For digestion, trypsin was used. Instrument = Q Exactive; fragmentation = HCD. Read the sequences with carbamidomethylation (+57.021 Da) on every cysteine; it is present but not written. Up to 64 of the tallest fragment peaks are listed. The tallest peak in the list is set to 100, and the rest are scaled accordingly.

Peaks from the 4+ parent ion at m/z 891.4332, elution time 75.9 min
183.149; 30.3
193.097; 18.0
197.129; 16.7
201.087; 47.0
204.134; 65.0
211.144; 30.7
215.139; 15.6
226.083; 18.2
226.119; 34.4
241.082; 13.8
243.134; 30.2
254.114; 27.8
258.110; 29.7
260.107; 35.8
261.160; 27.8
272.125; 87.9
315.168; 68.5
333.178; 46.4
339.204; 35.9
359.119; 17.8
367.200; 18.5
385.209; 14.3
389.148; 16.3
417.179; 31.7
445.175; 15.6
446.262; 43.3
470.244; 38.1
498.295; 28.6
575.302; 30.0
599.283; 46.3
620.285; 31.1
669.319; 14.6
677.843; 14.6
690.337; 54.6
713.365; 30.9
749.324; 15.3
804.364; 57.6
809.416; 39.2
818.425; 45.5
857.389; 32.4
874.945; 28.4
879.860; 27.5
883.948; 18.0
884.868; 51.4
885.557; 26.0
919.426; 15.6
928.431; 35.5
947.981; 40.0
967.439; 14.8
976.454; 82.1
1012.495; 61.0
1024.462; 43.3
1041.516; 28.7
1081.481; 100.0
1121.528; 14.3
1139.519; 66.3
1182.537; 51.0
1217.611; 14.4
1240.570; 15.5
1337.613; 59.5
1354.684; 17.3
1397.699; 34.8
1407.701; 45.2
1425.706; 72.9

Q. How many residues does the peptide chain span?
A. Residue count: 32.

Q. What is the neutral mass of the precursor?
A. It is 3561.704 Da, since (m/z − 1.00728) × 4 gives that value.

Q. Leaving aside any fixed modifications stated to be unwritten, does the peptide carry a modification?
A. Yes, report oxidation on M16.

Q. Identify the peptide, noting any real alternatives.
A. EAALLAYVDRDHAPLM[+15.9949]QEINQSGGYNDEIEGK
Confidence in the match: 90%

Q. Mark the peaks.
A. 204.134 is y2 +GK; 333.178 is y3 +E; 446.262 is y4 +I; 575.302 is y5 +E; 690.337 is y6 +D; 804.364 is y7 +N; 967.439 is y8 +Y; 1024.462 is y9 +G; 1081.481 is y10 +G; 1121.528 is y30 3+; 201.087 is b2 +EA; 272.125 is b3 +A; 385.209 is b4 +L; 498.295 is b5 +L; 1217.611 is b11; 1354.684 is b12 +H; 677.843 is b12 2+; 1425.706 is b13 +A; 713.365 is b13 2+; 818.425 is b15 2+ +PL; 1139.519 is b31 3+; 315.168 is y3-H2O; 254.114 is b3-H2O; 367.200 is b4-H2O; 669.319 is b12-NH3 2+; 1407.701 is b13-H2O; 809.416 is b15-H2O 2+; 183.149 is int. PL-CO; 211.144 is int. PL; 215.139 is int. EI-CO; 243.134 is int. EI; 258.110 is int. QE; 359.119 is int. NDE

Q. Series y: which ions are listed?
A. y2, y3, y4, y5, y6, y7, y8, y9, y10 and y30.